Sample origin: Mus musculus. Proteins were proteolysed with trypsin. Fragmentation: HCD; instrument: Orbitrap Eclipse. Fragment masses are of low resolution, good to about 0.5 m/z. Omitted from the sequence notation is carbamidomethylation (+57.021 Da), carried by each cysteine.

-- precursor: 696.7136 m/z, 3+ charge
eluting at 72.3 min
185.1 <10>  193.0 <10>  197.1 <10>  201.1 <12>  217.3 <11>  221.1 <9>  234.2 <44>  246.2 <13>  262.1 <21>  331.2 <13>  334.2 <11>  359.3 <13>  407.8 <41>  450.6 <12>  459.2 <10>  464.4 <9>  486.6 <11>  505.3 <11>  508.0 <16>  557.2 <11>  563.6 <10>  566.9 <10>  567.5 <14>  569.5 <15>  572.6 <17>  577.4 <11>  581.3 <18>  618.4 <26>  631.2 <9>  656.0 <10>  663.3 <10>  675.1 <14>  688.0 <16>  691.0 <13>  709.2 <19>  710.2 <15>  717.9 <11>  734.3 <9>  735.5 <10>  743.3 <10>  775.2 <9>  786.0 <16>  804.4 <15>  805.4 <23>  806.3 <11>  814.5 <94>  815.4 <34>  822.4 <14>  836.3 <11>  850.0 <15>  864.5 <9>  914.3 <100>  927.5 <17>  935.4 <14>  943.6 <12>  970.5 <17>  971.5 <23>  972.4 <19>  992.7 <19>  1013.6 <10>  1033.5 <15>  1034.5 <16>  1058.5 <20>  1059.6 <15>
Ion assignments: {"y2 +VK": 246.2, "y5 +STA": 505.3, "y6 +L": 618.4, "y8 +PV": 814.5, "y8++": 407.8, "y9 +I": 927.5, "y9++": 464.4, "y14++": 786.0, "y15++ +Q": 850.0, "y17++ +GA": 914.3, "b2 +NF": 262.1, "b8++": 459.2, "b9++ +P": 508.0, "b10++ +F": 581.3, "b15++": 836.3, "b18++ +TAV": 971.5, "a2": 234.2, "precursor-H2O+++": 691.0, "y8 13C": 815.4}
First choice: NFGAQNREPFIPVLSTAVK [secure]
Elemental formula: C95H150N26O27 | Mass error: +1.2 ppm | Share of listed intensity explained: 48% | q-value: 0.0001 | Source protein: HEAT repeat-containing protein 1 (Heatr1, G3X9B1) | Residues: 1679-1697 | Neutral mass: 2087.119 Da | Order taken from the database: N1-F2, G3-A4, N6-E8, P12-V13, T16-A17